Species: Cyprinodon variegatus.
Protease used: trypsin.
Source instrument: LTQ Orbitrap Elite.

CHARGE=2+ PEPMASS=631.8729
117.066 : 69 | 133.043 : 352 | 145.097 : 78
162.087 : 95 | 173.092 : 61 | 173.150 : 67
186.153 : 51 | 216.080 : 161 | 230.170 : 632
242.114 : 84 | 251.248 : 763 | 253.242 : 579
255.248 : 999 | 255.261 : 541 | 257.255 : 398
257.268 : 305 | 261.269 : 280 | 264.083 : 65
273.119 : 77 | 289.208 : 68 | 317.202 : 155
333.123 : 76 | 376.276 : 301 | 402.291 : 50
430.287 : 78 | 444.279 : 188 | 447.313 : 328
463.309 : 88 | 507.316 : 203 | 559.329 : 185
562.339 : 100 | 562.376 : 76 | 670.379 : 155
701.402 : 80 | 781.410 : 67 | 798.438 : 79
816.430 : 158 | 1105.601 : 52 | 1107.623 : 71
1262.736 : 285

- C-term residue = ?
  Lysine, symbol K.

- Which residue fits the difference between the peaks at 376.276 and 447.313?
  The residue matching the gap of 71.037 is alanine (A), residue mass 71.037.

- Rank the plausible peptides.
  (tmt)-SLEAAN(deam)AK(tmt)
Conf.: very strong, 99%

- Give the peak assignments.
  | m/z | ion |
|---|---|
| 376.276 | y1 |
| 447.313 | y2 |
| 562.339 | y3 |
| 317.202 | b1 |
| 430.287 | b2 |
| 559.329 | b3 |
| 701.402 | b5 |
| 816.430 | b6 |
| 289.208 | a1 |
| 402.291 | a2 |
| 1262.736 | prec |
| 230.170 | tag ion |